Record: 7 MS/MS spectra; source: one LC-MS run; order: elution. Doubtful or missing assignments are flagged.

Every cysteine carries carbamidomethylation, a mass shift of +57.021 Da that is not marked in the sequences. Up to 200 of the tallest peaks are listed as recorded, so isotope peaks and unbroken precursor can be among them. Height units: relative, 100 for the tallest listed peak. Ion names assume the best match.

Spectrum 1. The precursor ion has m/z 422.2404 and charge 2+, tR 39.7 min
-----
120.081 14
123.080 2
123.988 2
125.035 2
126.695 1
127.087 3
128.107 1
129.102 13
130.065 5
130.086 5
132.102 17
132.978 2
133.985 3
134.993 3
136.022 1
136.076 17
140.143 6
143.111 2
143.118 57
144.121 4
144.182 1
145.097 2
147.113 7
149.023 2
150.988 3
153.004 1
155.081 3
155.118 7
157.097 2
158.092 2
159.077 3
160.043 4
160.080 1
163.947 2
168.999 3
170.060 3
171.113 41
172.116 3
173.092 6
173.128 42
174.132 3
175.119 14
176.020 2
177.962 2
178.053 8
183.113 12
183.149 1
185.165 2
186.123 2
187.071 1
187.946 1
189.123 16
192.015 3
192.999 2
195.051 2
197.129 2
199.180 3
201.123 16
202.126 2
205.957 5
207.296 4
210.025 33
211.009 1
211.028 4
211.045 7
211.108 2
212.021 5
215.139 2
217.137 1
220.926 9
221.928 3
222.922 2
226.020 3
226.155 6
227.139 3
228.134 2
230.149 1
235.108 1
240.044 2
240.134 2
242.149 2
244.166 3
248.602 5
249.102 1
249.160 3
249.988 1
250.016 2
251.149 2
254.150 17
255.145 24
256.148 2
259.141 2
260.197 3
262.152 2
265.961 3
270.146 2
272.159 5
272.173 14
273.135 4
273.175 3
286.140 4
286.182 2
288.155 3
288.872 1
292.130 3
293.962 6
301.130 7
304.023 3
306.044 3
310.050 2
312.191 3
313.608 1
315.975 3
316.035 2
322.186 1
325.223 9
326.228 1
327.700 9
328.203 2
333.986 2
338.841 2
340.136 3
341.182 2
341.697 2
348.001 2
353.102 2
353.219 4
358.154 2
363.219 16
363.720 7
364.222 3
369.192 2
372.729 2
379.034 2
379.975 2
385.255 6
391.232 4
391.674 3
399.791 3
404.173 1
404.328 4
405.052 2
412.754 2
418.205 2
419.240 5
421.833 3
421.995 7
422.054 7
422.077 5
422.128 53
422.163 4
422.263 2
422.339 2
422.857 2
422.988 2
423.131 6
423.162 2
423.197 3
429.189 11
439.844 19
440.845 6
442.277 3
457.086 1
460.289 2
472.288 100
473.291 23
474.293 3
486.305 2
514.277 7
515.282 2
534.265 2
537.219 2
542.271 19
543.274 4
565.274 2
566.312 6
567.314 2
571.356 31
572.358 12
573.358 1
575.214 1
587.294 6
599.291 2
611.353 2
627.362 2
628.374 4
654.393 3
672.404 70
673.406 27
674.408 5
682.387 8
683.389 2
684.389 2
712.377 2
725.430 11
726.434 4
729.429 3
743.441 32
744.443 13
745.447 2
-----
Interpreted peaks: 132.102 y1 | 189.123 y2 | 301.130 b2 | 358.154 b3 | 429.189 b4 | 542.271 b5 | 712.377 b7 | 171.113 y2-H2O | 273.135 a2 | 514.277 a5 | 136.076 immonium Y | 172.116 y2-H2O 13C | 515.282 a5 13C | 543.274 b5 13C
Best candidate: HYGALIGL [tentative, 60%]

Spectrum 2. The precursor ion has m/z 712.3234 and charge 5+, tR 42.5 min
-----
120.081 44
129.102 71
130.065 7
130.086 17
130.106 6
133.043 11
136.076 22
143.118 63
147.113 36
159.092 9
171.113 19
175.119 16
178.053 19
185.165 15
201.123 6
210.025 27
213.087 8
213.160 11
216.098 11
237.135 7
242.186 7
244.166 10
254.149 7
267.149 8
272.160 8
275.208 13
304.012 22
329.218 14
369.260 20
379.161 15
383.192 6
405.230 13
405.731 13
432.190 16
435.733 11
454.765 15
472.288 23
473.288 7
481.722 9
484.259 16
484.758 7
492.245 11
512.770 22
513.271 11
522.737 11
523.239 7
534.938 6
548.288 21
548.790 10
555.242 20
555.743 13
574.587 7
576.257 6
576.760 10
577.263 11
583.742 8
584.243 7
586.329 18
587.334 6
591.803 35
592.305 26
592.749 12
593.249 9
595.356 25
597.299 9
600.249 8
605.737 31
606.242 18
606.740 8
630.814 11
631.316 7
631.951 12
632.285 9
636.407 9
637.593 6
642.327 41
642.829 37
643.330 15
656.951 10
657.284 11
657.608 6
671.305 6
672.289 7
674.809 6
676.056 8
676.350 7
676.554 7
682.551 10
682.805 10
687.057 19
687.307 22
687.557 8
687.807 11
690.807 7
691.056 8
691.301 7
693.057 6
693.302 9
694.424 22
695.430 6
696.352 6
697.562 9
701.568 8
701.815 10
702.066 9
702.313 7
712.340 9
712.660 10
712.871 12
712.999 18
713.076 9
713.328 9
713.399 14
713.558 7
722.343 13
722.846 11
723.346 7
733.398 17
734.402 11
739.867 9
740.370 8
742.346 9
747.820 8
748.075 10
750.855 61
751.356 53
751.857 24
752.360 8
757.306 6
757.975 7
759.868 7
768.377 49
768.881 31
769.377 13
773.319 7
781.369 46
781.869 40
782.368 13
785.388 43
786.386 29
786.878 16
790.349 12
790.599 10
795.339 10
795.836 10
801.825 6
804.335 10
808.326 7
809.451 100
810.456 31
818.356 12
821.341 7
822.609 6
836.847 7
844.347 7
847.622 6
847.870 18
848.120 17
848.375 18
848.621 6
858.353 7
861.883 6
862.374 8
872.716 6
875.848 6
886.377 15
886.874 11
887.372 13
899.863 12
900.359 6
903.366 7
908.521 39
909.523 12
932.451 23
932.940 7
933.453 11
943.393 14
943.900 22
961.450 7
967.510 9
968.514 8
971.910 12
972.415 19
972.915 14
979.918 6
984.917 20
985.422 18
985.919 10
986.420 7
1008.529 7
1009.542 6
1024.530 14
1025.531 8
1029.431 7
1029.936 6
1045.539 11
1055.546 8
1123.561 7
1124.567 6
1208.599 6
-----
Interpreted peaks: 175.119 y1 | 472.288 y4 | 586.329 y5 | 733.398 y6 | 435.733 y7++ | 967.510 y8 | 484.259 y8++ | 1024.530 y9 | 512.770 y9++ | 548.288 y10++ | 591.803 y11++ | 642.327 y12++ | 722.343 y13++ | 750.855 y14++ | 171.113 b2 | 272.160 b3 | 886.377 b16++ | 742.346 y14-NH3++ | 254.149 b3-H2O | 984.917 b18-H2O++ | 143.118 a2 | 244.166 a3 | 216.098 int(SAG) | 120.081 immonium F | 133.043 immonium C(cam) | 473.288 y4 13C | 484.758 y8++ 13C | 513.271 y9++ 13C | 548.790 y10++ 13C | 587.334 y5 13C | 592.305 y11++ 13C | 642.829 y12++ 13C | 643.330 y12++ 13C2 | 722.846 y13++ 13C | 723.346 y13++ 13C2 | 734.402 y6 13C | 751.356 y14++ 13C | 751.857 y14++ 13C2 | 752.360 y14++ 13C3 | 886.874 b16++ 13C | 887.372 b16++ 13C2 | 968.514 y8 13C | 985.422 b18-H2O++ 13C | 985.919 b18-H2O++ 13C2 | 986.420 b18-H2O++ 13C3 | 1025.531 y9 13C
Best candidate: GLTEGLHGFHVHEFGDNTAGCTSAGPHFNPLSR with a potassium ion in place of a proton (+37.956 Da) (unlocalised) [fairly confident, 90%]
Organism: Homo sapiens

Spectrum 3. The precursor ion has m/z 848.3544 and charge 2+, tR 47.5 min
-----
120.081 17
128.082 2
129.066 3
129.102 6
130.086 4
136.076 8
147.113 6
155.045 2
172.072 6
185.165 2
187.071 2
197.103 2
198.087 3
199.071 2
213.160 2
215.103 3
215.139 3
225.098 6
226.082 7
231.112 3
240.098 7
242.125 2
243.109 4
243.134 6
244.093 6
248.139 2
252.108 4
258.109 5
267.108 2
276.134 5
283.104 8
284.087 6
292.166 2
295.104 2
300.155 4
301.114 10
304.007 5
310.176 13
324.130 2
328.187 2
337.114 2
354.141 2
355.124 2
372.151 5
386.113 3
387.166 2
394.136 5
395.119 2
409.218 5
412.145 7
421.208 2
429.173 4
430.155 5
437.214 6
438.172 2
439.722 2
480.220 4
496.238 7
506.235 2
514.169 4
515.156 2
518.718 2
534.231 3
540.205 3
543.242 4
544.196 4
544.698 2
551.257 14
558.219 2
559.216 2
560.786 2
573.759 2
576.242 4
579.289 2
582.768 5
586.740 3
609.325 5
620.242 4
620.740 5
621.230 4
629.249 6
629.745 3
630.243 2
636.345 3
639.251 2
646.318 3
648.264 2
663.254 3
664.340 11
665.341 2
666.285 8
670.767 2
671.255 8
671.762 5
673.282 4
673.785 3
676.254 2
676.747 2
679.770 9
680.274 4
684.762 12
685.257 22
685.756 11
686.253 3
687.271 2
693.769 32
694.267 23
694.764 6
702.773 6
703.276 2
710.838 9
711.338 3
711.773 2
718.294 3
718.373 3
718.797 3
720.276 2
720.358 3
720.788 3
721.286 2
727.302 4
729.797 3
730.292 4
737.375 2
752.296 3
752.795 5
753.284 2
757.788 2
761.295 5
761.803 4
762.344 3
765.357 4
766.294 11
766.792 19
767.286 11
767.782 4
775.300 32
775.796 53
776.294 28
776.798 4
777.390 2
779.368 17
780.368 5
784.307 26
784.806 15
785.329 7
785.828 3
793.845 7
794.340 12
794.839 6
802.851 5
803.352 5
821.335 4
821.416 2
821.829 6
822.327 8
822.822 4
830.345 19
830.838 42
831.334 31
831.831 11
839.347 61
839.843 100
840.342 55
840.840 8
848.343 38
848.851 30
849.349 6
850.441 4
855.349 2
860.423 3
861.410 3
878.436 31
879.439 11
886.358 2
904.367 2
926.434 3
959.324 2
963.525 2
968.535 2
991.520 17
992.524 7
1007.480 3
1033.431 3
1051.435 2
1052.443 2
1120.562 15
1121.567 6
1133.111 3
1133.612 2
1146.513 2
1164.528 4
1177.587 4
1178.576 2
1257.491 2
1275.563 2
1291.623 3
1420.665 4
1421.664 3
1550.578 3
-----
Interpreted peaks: 147.113 y1 | 310.176 y2 | 496.238 y4 | 609.325 y5 | 904.367 y7 | 1051.435 y8 | 1164.528 y9 | 582.768 y9++ | 727.302 y11++ | 243.109 b2 | 959.324 b7 | 1257.491 b10 | 129.102 y1-H2O | 130.086 y1-NH3 | 292.166 y2-H2O | 421.208 y3-H2O | 720.358 y6-NH3 | 886.358 y7-H2O | 1033.431 y8-H2O | 1146.513 y9-H2O | 573.759 y9-H2O++ | 1275.563 y10-H2O | 718.294 y11-H2O++ | 718.797 y11-NH3++ | 225.098 b2-H2O | 226.082 b2-NH3 | 386.113 b3-NH3 | 514.169 b4-H2O | 515.156 b4-NH3 | 839.347 parent-H2O++ | 839.843 parent-NH3++ | 300.155 int(LGE) | 120.081 immonium F | 136.076 immonium Y | 840.342 parent-NH3++ 13C | 840.840 parent-NH3++ 13C2 | 1052.443 y8 13C
Best candidate: QNCELFEQLGEYK with a calcium ion in place of two protons (+37.947 Da); the site is not settled [leaning, 70%]

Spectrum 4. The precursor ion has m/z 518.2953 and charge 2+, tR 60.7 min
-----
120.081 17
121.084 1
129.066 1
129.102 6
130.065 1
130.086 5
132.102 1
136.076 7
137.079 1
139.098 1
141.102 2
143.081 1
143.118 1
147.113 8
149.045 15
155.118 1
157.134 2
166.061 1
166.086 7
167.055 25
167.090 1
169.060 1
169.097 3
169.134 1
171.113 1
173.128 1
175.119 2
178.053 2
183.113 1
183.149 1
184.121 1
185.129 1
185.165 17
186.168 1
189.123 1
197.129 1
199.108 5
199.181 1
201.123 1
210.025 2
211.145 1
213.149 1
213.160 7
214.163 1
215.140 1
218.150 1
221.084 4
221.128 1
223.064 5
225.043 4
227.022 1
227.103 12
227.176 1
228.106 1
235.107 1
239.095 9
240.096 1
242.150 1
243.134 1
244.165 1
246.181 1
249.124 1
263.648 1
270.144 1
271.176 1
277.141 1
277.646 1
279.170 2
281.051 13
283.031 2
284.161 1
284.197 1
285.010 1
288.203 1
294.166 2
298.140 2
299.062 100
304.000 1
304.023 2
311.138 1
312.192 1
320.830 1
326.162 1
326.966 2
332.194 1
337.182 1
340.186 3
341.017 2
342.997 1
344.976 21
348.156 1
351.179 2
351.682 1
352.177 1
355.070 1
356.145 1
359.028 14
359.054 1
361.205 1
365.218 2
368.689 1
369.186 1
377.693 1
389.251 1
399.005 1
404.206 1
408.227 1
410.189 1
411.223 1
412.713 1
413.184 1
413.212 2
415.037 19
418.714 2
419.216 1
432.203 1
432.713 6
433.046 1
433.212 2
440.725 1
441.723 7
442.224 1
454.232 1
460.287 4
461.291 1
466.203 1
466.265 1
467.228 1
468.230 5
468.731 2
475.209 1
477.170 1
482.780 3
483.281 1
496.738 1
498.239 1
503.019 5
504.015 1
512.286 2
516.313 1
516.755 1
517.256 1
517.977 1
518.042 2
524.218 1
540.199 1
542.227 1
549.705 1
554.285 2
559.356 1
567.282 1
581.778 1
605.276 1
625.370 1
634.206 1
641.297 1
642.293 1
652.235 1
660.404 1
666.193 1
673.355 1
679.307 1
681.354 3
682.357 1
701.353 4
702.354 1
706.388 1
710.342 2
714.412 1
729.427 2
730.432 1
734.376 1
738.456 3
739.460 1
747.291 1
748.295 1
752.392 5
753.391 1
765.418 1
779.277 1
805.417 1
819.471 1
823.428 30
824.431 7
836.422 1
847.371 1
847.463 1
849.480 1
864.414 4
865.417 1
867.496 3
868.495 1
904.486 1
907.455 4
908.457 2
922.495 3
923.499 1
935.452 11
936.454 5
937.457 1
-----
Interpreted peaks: no ion series assigned
Best candidate: not identified

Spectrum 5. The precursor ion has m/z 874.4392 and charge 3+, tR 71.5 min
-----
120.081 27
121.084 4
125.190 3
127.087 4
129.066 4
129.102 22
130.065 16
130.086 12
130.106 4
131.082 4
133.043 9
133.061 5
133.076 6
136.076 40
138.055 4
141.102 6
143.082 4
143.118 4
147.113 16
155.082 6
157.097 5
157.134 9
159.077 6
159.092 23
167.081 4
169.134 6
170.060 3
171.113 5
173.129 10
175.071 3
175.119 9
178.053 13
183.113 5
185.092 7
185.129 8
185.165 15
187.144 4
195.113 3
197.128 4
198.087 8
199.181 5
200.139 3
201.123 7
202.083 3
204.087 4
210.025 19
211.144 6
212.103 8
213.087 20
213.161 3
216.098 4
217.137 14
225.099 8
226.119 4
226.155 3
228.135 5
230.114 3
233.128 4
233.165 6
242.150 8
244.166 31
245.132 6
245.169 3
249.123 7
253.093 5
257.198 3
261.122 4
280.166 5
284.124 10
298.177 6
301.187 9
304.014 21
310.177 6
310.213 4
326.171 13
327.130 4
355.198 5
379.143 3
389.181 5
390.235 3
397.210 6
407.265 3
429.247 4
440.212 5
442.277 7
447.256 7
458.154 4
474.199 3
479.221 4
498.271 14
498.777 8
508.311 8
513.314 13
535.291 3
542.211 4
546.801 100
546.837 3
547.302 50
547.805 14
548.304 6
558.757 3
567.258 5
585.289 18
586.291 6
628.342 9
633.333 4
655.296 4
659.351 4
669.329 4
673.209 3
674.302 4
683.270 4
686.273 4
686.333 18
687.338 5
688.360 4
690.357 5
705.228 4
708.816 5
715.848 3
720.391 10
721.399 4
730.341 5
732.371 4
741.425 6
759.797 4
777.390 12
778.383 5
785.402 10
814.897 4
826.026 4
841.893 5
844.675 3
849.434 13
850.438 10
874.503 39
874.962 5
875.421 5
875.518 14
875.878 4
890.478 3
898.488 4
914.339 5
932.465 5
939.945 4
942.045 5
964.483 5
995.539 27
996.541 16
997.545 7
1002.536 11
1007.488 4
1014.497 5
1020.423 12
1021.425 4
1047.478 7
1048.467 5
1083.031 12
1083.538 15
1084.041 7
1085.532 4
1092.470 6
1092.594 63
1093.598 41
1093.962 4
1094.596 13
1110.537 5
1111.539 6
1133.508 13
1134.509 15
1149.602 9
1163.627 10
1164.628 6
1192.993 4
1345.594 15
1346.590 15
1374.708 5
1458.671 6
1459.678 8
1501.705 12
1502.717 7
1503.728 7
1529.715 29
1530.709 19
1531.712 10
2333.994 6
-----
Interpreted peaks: 147.113 y1 | 244.166 y2 | 585.289 y5 | 686.333 y6 | 785.402 y7 | 898.488 y8 | 995.539 y9 | 498.271 y9++ | 1092.594 y10 | 546.801 y10++ | 1163.627 y11 | 1083.031 y20++ | 159.077 b2 | 216.098 b3 | 1020.423 b10 | 1133.508 b11 | 1345.594 b13 | 1458.671 b14 | 1529.715 b15 | 129.102 y1-H2O | 130.086 y1-NH3 | 226.155 y2-H2O | 355.198 y3-H2O | 1374.708 y13-NH3 | 198.087 b3-H2O | 440.212 b5-NH3 | 131.082 a2 | 1501.705 a15 | 280.166 int(VTP-H2O) | 298.177 int(VTP) | 310.213 int(PLV) | 326.171 int(LPD) | 397.210 int(PDIA) | 407.265 int(PPLV) | 508.311 int(PPLVT) | 130.106 y1-H2O 13C | 245.169 y2 13C | 498.777 y9++ 13C | 547.302 y10++ 13C | 547.805 y10++ 13C2 | 548.304 y10++ 13C3 | 586.291 y5 13C | 687.338 y6 13C | 996.541 y9 13C | 997.545 y9 13C2 | 1021.425 b10 13C | 1083.538 y20++ 13C | 1084.041 y20++ 13C2 | 1093.598 y10 13C | 1094.596 y10 13C2 | 1134.509 b11 13C | 1164.628 y11 13C | 1346.590 b13 13C | 1459.678 b14 13C | 1502.717 a15 13C | 1503.728 a15 13C2 | 1530.709 b15 13C | 1531.712 b15 13C2
Best candidate: GTGLQPGEEELPDIAPPLVTPDEPK, carrying a sodium ion in place of a proton (+21.982 Da) at an undetermined site [fairly confident, 90%]
Organism: Homo sapiens

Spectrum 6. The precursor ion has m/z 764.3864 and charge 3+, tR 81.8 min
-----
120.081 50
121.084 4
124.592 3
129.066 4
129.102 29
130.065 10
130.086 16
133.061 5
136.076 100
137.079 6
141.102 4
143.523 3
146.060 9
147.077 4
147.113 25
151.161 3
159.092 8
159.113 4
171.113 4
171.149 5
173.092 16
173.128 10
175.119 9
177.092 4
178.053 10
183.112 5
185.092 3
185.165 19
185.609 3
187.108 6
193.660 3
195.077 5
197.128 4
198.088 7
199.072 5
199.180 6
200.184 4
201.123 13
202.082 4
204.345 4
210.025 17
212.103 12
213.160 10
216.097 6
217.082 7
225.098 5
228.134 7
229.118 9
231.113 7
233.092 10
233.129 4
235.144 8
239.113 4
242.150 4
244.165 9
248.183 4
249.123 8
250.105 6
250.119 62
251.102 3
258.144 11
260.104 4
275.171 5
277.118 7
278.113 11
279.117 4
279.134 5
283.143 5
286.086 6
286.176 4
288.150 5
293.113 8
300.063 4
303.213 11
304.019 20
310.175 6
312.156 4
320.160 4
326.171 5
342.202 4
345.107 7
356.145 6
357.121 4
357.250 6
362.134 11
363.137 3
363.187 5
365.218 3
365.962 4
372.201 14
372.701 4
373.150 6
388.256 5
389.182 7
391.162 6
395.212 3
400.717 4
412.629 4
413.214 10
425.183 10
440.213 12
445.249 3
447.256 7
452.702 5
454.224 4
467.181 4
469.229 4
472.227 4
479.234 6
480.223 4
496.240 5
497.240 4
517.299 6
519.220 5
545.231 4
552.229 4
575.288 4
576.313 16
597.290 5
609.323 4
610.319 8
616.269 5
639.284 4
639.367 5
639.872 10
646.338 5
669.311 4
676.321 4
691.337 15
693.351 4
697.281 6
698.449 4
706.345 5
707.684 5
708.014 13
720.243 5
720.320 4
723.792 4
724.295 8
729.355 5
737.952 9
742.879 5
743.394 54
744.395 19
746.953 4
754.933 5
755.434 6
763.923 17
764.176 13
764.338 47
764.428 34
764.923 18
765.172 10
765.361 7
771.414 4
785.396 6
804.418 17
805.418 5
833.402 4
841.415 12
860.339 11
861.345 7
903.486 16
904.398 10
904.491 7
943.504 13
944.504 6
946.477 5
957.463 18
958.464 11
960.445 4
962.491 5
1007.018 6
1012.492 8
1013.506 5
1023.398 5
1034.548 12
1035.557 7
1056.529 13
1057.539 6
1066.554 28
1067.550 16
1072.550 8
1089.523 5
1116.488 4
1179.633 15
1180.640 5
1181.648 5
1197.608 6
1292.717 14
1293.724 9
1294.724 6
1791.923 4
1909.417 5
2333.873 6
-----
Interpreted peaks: 147.113 y1 | 275.171 y2 | 388.256 y3 | 517.299 y4 | 646.338 y5 | 743.394 y6 | 372.201 y6++ | 943.504 y8 | 1072.550 y9 | 841.415 y14++ | 1012.492 y18++ | 707.684 y19+++ | 1089.523 y20++ | 171.113 b2 | 610.319 b7 | 957.463 b10 | 1056.529 b11 | 129.102 y1-H2O | 130.086 y1-NH3 | 258.144 y2-NH3 | 946.477 y16-H2O++ | 212.103 int(GPG) | 228.134 int(GGL) | 312.156 int(DPV) | 326.171 int(LDP) | 356.145 int(PEE) | 440.213 int(PGGLD) | 469.229 int(LPEE) | 597.290 int(PEELQ) | 136.076 immonium Y | 137.079 immonium Y 13C | 372.701 y6++ 13C | 744.395 y6 13C | 944.504 y8 13C | 958.464 b10 13C | 1057.539 b11 13C
Best candidate: LGPGGLDPVEVYESLPEELQK and a sodium ion in place of a proton (+21.982 Da), position not fixed by the fragments [fairly confident, 90%]
Organism: Homo sapiens

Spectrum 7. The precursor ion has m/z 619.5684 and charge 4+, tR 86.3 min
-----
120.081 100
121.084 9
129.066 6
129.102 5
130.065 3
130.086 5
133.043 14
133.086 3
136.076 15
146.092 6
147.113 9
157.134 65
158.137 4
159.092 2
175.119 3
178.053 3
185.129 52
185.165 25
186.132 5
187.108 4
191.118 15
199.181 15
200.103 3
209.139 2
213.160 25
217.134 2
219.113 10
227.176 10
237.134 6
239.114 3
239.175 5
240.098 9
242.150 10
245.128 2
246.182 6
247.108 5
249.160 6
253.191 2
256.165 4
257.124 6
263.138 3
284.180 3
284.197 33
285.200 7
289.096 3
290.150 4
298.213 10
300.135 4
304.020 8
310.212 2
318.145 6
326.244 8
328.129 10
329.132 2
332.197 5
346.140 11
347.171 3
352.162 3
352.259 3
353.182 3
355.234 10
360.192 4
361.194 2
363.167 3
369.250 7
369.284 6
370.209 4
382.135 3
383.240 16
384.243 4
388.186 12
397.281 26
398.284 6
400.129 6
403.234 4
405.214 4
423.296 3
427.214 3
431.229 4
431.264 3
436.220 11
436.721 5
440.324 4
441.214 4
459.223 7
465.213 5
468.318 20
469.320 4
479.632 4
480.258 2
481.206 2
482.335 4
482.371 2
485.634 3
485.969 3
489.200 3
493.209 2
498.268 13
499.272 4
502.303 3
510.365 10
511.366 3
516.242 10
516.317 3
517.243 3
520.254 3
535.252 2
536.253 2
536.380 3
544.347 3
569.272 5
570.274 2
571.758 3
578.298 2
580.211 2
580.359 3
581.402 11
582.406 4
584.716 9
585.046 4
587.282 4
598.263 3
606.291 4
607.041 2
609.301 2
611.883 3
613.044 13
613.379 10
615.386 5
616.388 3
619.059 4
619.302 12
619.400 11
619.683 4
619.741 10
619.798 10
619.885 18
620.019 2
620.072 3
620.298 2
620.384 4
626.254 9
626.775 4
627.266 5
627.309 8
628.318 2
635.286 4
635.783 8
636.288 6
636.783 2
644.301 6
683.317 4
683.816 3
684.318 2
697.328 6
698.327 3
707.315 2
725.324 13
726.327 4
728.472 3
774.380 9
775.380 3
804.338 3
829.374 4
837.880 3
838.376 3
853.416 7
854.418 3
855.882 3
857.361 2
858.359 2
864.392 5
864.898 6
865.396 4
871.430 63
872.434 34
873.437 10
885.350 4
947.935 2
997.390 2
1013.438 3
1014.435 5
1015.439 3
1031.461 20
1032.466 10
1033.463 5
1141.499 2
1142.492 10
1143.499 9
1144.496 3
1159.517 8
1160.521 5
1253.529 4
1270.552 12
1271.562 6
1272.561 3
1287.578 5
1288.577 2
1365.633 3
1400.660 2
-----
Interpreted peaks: no ion series assigned
Best candidate: no confident match

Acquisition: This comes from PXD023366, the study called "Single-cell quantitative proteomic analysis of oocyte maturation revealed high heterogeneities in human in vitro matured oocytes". Origin (species): Homo sapiens. Sample details: material: oocyte (single cell); time: metaphase II; treatment: in vivo maturation. The enzyme used for digestion was trypsin. Fragment spectra were generated by HCD and measured on Q Exactive HF.